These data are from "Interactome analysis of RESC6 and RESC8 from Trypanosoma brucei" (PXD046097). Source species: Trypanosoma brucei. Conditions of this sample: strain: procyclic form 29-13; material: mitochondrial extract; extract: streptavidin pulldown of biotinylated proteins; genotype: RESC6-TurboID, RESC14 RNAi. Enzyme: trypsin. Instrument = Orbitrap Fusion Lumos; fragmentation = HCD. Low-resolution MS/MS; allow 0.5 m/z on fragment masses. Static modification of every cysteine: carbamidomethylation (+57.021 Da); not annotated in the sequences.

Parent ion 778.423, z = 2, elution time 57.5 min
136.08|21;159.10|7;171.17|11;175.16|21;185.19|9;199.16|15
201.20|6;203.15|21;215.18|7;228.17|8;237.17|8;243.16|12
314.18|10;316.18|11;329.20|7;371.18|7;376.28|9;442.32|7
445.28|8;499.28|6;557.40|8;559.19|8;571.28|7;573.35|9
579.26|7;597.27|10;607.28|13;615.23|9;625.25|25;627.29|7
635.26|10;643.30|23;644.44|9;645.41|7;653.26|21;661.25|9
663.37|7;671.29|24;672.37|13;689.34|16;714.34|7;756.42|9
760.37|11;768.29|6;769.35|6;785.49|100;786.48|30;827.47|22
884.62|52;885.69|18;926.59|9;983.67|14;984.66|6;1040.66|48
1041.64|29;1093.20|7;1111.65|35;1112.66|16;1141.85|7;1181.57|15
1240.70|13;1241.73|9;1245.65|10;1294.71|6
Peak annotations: y5 at 557.40, y7 +PM at 785.49, y8 +V at 884.62, y9 +V at 983.67, y10 +G at 1040.66, y11 +A at 1111.65, y12 +E at 1240.70, b2 +AM at 203.15, b3 +L at 316.18, b4 +E at 445.28, b6 +AG at 573.35, b13 at 1294.71, y4-H2O at 442.32, b2-H2O at 185.19, b5-NH3 at 499.28, y1 or a2 at 175.16, y7 iso1 at 786.48, y8 iso1 at 885.69, y9 iso1 at 984.66, y10 iso1 at 1041.64, y11 iso1 at 1112.66, y12 iso1 at 1241.73
Putative IDs: {"AMLEAGVVPMPVVSR": "99%"}
Formula: C68H118N18O19S2
Cleavages seen: 9 of 14
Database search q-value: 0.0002
Observed mass: 1554.831 Da
Residues whose order the peaks leave open: A1-M2, P9-M10, P11-V13, S14-R15